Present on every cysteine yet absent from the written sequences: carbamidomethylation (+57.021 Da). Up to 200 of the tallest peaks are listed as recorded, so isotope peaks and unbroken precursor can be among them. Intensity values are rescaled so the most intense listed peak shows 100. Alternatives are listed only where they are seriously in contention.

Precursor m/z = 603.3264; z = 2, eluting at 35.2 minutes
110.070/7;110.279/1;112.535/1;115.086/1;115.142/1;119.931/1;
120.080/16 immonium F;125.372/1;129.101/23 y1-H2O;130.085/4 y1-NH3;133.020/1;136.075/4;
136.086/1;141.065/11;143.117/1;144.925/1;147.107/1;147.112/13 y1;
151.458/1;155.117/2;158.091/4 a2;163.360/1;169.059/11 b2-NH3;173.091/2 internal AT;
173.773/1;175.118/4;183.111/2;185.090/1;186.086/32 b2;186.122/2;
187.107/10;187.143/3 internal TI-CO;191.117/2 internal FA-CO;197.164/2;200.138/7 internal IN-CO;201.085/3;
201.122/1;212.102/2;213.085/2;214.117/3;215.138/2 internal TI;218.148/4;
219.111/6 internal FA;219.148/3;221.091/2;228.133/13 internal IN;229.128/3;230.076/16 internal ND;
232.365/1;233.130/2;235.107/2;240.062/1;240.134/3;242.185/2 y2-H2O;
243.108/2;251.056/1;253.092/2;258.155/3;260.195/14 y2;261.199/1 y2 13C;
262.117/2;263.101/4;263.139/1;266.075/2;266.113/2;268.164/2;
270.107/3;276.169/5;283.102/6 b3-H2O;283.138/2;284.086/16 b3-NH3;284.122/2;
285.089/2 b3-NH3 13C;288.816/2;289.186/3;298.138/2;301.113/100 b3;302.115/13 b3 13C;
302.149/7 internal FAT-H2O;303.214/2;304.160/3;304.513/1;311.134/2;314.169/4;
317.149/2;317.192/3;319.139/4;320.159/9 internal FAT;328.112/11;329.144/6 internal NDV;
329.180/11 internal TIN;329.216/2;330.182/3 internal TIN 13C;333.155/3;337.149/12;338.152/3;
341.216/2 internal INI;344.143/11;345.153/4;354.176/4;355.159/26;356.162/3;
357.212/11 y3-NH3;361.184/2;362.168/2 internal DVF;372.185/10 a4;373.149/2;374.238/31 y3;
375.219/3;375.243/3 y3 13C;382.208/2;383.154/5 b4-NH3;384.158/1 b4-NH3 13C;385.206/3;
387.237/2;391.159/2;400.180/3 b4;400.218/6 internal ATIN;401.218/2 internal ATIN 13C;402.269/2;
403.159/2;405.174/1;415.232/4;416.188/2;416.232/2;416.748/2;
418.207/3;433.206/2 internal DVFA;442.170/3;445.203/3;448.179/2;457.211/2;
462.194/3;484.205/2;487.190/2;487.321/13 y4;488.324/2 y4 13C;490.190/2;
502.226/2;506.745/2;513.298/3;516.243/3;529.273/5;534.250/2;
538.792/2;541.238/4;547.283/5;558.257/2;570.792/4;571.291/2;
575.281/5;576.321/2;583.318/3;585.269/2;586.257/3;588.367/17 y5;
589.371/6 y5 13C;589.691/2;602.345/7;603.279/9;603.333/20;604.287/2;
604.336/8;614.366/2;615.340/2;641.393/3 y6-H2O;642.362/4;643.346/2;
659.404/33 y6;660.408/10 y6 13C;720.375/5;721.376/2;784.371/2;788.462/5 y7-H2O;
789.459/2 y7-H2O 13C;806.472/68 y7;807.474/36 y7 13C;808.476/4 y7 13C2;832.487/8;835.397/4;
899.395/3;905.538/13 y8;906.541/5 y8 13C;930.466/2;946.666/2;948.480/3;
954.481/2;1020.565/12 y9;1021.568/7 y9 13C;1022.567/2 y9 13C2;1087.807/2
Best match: ANDVFATINIK
Match confidence: secure
Next best: none close
Modified residues: none
Precursor mass error: -5.8 ppm
Cleavages seen: 9 of 10
Order not fixed by the main ion series: A1-N2

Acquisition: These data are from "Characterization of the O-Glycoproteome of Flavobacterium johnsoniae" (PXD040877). The sample was prepared from Flavobacterium johnsoniae UW101. Recorded for this sample: strain: UW101; material: soluble fraction; extract: SDS-PAGE gel bands, trypsin digest. The proteins were cleaved with trypsin. Analysis was carried out on Orbitrap Fusion Lumos.